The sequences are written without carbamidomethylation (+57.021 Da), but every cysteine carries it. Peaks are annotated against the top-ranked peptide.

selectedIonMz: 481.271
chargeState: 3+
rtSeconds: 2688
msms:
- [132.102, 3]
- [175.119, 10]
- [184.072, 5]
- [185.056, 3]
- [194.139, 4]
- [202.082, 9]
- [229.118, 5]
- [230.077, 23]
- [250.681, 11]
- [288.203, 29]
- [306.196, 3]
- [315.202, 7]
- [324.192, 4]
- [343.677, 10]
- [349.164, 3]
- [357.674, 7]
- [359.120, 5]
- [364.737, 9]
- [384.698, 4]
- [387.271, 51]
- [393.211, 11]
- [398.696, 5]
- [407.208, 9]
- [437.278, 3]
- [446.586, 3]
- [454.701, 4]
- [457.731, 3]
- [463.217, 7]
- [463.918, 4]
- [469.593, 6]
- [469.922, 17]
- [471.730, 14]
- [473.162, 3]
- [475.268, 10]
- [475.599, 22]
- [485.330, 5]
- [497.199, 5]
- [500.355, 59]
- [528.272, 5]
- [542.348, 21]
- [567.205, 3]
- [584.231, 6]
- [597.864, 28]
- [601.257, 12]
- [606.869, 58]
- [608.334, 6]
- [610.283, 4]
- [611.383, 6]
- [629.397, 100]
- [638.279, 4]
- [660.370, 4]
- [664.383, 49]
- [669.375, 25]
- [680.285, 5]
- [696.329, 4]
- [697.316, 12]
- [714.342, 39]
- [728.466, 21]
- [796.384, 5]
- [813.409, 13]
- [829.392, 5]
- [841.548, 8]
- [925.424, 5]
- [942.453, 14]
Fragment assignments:
y1	175.119
y2	288.203
y3	387.271
y3 2+	194.139
y4	500.355
y4 2+	250.681
y5	629.397
y5 2+	315.202
y6	728.466
y6 2+	364.737
y7	841.548
y8 2+	485.330
y9 2+	542.348
y10 2+	606.869
y11 2+	664.383
b2	230.077
b3	359.120
b4	473.162
b5	601.257
b6	714.342
b6 2+	357.674
b7	813.409
b7 2+	407.208
b8	942.453
b8 2+	471.730
b9 2+	528.272
y5-H2O	611.383
y5-H2O 2+	306.196
y10-H2O 2+	597.864
b5-NH3	584.231
b6-H2O	696.329
b6-NH3	697.316
b6-NH3 2+	349.164
b7-NH3	796.384
b7-NH3 2+	398.696
b8-NH3	925.424
b8-NH3 2+	463.217
a2	202.082
prec-H2O 3+	475.268
prec-NH3 3+	475.599
int(VE)	229.118
Possible peptides:
- NDENKLVELVLR	almost certain
Calculated mass: 1440.7936 Da

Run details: The peptide ions were fragmented by HCD. The peptides are synthetic standards.